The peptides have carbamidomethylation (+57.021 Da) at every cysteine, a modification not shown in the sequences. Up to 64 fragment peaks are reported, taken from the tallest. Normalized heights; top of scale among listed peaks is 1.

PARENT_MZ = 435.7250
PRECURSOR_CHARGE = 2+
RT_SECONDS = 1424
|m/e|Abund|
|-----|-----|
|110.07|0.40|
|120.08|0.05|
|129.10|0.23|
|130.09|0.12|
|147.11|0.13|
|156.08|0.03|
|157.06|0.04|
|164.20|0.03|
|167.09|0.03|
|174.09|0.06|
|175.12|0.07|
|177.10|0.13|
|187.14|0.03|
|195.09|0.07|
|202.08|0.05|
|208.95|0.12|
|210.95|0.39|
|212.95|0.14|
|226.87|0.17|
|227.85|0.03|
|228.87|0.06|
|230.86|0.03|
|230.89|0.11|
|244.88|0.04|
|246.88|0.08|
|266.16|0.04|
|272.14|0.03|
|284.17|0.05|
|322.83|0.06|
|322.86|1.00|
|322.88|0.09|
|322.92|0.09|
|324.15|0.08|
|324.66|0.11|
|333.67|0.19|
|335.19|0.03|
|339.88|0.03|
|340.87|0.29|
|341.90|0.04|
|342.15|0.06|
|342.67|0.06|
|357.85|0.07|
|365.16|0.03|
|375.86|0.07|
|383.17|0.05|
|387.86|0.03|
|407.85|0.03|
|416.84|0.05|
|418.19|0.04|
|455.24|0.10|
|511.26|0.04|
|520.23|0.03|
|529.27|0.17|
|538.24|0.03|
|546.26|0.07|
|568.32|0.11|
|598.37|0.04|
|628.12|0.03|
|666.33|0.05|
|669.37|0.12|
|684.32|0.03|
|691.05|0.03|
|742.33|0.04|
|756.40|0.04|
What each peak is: 110.07 is immonium H, 129.10 is y1-H2O, 147.11 is y1, 130.09 is y1-NH3, 669.37 is y6, 568.32 is y5, 455.24 is y4, 174.09 is a2, 284.17 is y2, 202.08 is b2, 266.16 is y2-H2O, 756.40 is y7, 335.19 is y6 2+
Likeliest peptide: NSTINGHK
Reliability: very strong
Not ruled out: none
Modified residues: none
Elemental formula: C35H59N13O13
Calculated mass: 869.4355 Da
Mass error: -0.1 ppm
Intensity explained: 24%
Bonds covered: 6 of 7
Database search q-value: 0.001
Protein: Aminomethyl transferase family protein (GQ588_06410, A0A857DG85)
Location: 192-199
Organism: Dehalobacter restrictus
Order not fixed by the main ion series: N5-G6

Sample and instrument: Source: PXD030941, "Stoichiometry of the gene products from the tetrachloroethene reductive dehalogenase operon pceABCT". The biological material was derived from Dehalobacter restrictus. Protein digestion was performed with trypsin. Peptides were fragmented with HCD and the spectra were recorded on Orbitrap Exploris 480.